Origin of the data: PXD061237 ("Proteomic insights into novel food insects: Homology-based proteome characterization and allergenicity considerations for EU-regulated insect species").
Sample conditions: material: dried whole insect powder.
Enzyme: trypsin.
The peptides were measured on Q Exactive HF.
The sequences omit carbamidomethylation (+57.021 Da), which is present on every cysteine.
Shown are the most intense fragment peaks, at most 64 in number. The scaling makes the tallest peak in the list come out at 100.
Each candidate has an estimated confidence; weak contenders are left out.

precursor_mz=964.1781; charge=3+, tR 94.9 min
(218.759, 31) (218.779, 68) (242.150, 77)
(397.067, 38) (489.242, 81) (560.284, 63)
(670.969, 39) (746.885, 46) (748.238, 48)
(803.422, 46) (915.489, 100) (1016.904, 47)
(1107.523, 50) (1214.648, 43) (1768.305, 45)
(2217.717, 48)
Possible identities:
1. VGAGAPVYLAAVMEYLAAEVLELAGN(+0.98)AAR: about even
Fragment ions:
(218.759, 31) [none] (218.779, 68) [none] (242.150, 77) [internal AAV]
(397.067, 38) [none] (489.242, 81) [y5] (560.284, 63) [y6]
(670.969, 39) [none] (746.885, 46) [none] (748.238, 48) [none]
(803.422, 46) [none] (915.489, 100) [y9] (1016.904, 47) [none]
(1107.523, 50) [none] (1214.648, 43) [y12] (1768.305, 45) [none]
(2217.717, 48) [none]